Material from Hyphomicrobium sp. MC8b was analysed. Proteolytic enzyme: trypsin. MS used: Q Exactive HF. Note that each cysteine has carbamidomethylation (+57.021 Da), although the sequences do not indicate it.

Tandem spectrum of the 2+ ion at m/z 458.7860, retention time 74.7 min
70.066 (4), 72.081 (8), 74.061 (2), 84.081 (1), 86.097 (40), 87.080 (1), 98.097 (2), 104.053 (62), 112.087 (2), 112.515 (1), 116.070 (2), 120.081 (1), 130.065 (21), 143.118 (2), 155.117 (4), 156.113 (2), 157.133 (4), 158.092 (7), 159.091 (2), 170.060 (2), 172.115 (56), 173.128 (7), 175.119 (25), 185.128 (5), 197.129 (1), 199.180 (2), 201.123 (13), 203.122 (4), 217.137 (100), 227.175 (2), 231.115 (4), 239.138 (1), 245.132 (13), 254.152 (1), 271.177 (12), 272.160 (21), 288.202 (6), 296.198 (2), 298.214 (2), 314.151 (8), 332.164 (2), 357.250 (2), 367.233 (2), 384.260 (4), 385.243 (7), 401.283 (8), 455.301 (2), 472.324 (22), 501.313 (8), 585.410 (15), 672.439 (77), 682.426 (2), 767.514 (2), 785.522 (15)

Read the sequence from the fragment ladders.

The precursor m/z of 458.7860 at charge 2+ translates to a neutral mass of 915.557 Da.

y ladder, starting at 19.018 for water plus a proton, read from the C-terminus:
y1 175.119: +156.101 = R
y2 288.202: +113.083 = L/I
y3 401.283: +113.081 = L/I
y4 472.324: +71.041 = A
y5 585.410: +113.086 = L/I
y6 672.439: +87.029 = S
y7 785.522: +113.083 = L/I
Last y ion to MH+: 131.04 = M

b series (read from the N-terminus; start 1.007, a proton):
b2 245.132: +244.125 = a gap (could be F + P, or L/I + M, in either order)
b3 332.164: +87.032 = S

Record: peptide MLSLALLR, matched; mass 915.558 Da, calculated. The ladders do not distinguish L from I.

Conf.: 99%
Ion assignments:
* 217.137 = a2
* 672.439 = y6
* 104.053 = immonium M
* 86.097 = immonium L/I
* 175.119 = y1
* 472.324 = y4
* 272.160 = int(SLA)
* 585.410 = y5
* 785.522 = y7
* 201.123 = int(LS)
* 245.132 = b2
* 271.177 = y2-NH3
* 401.283 = y3
* 314.151 = b3-H2O
* 385.243 = int(LSLA)
* 158.092 = y1-NH3
* 173.128 = int(LS-CO)
* 288.202 = y2
* 185.128 = int(LA)
* 384.260 = y3-NH3
* 157.133 = int(LA-CO)
* 298.214 = int(LAL)
* 332.164 = b3
* 227.175 = int(LL)
* 767.514 = y7-H2O
* 455.301 = y4-NH3
* 112.087 = immonium R-NH3
* 199.180 = int(LL-CO)
* 254.152 = int(SLA-H2O)